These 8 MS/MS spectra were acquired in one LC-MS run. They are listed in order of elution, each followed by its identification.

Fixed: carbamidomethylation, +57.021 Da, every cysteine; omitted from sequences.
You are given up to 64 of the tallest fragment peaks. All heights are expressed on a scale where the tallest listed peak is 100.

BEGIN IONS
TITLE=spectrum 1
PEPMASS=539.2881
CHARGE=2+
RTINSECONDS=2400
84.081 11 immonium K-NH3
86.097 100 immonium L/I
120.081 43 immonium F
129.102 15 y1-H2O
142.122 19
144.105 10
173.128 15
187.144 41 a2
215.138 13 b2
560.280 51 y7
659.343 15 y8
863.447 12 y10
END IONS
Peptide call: LTGFVGGNGAGK [90%]

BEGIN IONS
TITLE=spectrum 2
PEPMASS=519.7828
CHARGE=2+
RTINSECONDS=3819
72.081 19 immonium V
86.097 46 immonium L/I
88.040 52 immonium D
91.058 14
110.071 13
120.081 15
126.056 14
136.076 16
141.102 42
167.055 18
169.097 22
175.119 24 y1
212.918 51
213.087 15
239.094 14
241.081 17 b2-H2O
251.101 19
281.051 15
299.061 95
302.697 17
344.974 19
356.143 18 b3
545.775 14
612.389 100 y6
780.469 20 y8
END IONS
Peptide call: [+42.0106]-TDPAPGAVLR [90%]

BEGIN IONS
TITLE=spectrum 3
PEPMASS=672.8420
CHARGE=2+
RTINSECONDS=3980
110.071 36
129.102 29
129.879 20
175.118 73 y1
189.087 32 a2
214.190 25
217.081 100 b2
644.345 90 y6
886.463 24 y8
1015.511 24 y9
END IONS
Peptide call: SEIEEIANNAVR [90%]

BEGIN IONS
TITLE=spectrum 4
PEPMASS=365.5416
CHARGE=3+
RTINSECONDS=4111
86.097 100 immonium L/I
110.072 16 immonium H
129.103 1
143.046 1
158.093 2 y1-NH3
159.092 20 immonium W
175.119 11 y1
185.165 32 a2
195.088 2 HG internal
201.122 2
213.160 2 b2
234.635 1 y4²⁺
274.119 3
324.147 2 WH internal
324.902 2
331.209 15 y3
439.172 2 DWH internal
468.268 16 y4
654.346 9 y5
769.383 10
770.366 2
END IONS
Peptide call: LVIDWHGVR [99%]

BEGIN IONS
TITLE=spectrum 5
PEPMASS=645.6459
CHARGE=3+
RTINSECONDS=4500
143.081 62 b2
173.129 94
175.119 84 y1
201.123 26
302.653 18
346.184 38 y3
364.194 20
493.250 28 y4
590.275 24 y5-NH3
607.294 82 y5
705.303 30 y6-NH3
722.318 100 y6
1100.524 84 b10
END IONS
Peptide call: AAEIRLDTDDIDNFGNR [90%]

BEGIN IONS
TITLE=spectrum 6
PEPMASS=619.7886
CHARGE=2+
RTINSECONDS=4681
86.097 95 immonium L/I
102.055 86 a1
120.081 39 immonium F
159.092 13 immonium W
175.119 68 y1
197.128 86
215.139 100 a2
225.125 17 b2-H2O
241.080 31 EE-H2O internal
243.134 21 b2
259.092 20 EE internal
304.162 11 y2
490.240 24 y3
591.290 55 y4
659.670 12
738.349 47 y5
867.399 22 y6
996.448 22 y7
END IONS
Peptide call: ELEEFTWER [99%]

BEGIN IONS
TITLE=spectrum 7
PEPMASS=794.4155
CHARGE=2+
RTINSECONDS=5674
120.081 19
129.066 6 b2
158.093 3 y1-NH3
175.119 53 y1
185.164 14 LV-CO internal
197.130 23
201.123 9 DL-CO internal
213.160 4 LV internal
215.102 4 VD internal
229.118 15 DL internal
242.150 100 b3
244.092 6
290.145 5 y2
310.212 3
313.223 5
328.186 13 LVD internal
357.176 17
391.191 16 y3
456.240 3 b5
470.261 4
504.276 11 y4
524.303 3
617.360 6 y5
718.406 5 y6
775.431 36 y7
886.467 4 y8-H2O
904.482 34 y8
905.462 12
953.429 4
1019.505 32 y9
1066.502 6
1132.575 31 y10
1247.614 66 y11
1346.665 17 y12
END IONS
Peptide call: GALVDLDEGTLLTDR [99%]

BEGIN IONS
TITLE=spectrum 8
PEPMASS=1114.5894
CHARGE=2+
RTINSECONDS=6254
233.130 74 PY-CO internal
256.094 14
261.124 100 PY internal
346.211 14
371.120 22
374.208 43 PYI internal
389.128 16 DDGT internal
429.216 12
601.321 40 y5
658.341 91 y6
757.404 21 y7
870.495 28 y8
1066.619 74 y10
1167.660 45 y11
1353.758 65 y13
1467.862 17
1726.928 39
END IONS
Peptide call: LDDGTPYISVTPVLVGPEEVK [90%]

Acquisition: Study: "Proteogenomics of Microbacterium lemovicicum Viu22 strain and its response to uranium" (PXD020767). The sample comes from Microbacterium sp. LEw-1055. Digestion: trypsin. Spectra from Q Exactive HF.